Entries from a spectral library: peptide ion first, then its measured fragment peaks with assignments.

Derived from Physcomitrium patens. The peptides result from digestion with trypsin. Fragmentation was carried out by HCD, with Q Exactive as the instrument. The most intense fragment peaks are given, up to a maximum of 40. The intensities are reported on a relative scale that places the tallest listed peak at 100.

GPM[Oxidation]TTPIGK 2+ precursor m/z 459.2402
103.053;26.5
127.087;93.2 = a2
129.066;36.0
129.102;100.0 = y1-H2O
130.086;32.1 = y1-NH3
131.096;37.4
136.076;26.4
145.112;52.2
147.091;37.5
147.113;47.1 = y1
149.107;30.3
155.081;68.1 = b2
171.149;84.7
173.129;88.3
175.086;44.9
175.119;28.7
179.108;28.9
199.144;57.1
201.123;49.0
203.080;33.1
204.134;50.8 = y2
244.165;26.6
302.117;23.8 = b3
335.167;28.4
398.734;28.4 = y8-CH4SO++
414.270;61.2 = y4
430.729;39.6 = y8++
515.315;35.8 = y5
516.308;31.3
517.299;23.0
571.267;31.3
587.773;48.4
598.352;23.9 = y6-H2O
614.370;24.5
616.366;44.6 = y6
620.265;33.8
716.364;33.2
719.332;73.1
743.365;28.1
763.397;24.0 = y7
Estimated probability: 99%

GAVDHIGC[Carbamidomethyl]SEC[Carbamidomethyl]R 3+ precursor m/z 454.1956
101.071;100.0 = a2
110.071;68.8 = imm(H)
113.063;15.1
120.081;44.2
121.078;73.1
129.066;44.8 = b2
129.102;31.8
131.082;19.3
137.073;20.0
142.294;11.5
147.113;15.2
156.077;16.3
170.134;12.3
175.120;31.1 = y1
193.113;24.8
193.825;12.1
203.118;15.0
253.093;45.1 = internal DH
253.895;11.9
288.169;12.1
288.661;13.0
307.849;13.6
335.148;29.3 = y2
338.178;12.5
352.161;37.3 = internal VDH
360.559;11.9
403.711;15.0
447.240;11.7
509.712;24.4 = y8++
529.235;14.4
536.751;13.0
551.220;27.6 = y4
567.231;21.4 = y9++
616.758;43.1 = y10++
618.891;13.2
686.292;23.4
705.281;15.8
768.277;71.1 = y6
881.357;37.2 = y7
1058.098;12.4
Estimated probability: 99%